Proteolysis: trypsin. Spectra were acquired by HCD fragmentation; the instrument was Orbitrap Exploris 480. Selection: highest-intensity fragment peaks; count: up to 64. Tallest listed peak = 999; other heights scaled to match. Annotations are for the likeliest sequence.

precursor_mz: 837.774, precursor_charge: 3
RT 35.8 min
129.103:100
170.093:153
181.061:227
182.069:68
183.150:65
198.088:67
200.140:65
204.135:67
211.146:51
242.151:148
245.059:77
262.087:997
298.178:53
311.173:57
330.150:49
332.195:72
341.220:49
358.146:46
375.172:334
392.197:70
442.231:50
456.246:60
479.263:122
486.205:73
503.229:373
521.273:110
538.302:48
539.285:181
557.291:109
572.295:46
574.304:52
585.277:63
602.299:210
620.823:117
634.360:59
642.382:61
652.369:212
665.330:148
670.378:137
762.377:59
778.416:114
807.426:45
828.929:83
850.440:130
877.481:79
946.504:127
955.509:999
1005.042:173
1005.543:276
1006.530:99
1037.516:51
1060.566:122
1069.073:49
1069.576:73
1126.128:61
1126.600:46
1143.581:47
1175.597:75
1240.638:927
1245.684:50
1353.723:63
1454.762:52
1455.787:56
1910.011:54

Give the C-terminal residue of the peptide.
It is lysine (K).

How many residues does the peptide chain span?
Length: 24 residues.

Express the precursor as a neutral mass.
2510.300 Da [(m/z − 1.00728) × 3].

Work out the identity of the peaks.
955.509 = y19++ | 262.087 = b2 | 1240.638 = y12 | 503.229 = b4 | 375.172 = b3 | 1005.543 = y20++ M+1 | 602.299 = b5 | 1005.042 = y20++ | 242.151 = int. IQ | 665.330 = y7 | 850.440 = y17++ | 946.504 = y19-H2O++ | 479.263 = y5 | 1060.566 = y21-NH3++ | 620.823 = y12++ | 778.416 = y8 | 129.103 = y1-H2O | 1006.530 = y10 | 877.481 = y9 | 245.059 = b2-NH3 | 486.205 = b4-NH3 | 1069.576 = y21++ M+1 | 332.195 = y4 | 198.088 = b2-CH4SO | 204.135 = y2 | 183.150 = int. PL-CO | 1353.723 = y13 | 585.277 = b5-NH3 | 456.246 = int. PLSGT | 311.173 = b3-CH4SO | 1910.011 = y19 | 298.178 = int. PLS | 1454.762 = y14 | 574.304 = a5 | 211.146 = int. PL | 341.220 = int. IQV | 1069.073 = y21++ | 538.302 = b5-CH4SO | 1143.581 = y11 | 572.295 = y11++ | 358.146 = b3-NH3

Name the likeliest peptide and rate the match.
NM(+15.99)IQVPLSGTTIPHEVIGEFGAGK (prob. 99%)

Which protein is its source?
Small ribosomal subunit protein uS5 (rpsE, A0A6N7ILV8, Desulfofundulus thermobenzoicus), residues 70 to 93 (shared; other genes: 1).

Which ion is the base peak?
That's y19++ at m/z 955.509, in other words the last 19 residues (PLSGTTIPHEVIGEFGAGK), charge 2+.